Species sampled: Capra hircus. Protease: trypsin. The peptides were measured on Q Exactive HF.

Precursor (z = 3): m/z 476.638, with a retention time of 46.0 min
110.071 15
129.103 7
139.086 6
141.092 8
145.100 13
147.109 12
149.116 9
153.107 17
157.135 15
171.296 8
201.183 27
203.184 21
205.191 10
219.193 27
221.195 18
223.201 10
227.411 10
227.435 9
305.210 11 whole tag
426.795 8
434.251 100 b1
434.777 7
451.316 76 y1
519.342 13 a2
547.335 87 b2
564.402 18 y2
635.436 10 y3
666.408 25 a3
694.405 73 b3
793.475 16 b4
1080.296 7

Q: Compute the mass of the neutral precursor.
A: The expression (m/z − 1.00728) × 3 evaluates to 1426.892 Da.

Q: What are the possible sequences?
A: [iTRAQ8plex]-EIFVAIK[iTRAQ8plex]
Est. probability: 99%

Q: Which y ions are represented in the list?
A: y1, y2 and y3.